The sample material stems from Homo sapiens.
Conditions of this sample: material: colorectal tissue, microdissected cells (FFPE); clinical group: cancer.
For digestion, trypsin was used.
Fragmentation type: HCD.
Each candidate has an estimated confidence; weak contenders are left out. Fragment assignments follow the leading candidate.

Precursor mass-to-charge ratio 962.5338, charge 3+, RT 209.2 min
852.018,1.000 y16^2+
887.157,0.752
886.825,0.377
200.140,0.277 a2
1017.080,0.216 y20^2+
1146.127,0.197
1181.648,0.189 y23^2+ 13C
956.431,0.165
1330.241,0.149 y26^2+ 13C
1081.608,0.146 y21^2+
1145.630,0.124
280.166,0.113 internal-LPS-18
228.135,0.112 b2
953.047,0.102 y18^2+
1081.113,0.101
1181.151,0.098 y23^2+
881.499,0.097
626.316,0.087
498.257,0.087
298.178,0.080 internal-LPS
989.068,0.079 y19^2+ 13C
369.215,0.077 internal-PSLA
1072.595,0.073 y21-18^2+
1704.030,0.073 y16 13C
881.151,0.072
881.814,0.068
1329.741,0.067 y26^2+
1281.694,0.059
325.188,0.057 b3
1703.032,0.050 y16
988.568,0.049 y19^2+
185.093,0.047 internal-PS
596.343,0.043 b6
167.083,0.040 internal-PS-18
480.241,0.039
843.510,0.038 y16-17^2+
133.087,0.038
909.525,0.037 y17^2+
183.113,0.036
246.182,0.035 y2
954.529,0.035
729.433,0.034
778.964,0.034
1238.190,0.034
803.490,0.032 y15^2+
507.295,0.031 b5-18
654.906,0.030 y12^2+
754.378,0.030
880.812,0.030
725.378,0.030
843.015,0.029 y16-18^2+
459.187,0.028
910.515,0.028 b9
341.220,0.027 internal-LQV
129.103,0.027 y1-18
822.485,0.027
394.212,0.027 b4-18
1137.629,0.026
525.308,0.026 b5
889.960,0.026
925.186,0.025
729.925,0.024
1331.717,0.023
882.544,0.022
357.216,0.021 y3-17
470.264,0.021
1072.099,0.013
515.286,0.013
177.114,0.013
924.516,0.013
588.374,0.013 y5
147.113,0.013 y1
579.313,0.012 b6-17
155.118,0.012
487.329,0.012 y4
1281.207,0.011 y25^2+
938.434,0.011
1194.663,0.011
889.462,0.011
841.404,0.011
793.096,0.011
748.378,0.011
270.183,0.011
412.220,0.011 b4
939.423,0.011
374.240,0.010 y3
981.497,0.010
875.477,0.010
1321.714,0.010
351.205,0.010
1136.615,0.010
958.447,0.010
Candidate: NLPSLAKQ[+0.9840]GASDPPTVASRLPPVTLQVK (0.90)
Mods: deamidation on Q8 | Formula: C128H217N35O40 | Monoisotopic mass: 2884.6022 Da | Precursor mass error: -7.8 ppm | Bond coverage: 18 of 27 | Protein: Ladinin-1 (LAD1, O00515) | Residues: 317-344 | Observed mass: 2884.580 Da | Residues whose order the peaks leave open: N1-L2, P14-V16, A17-V23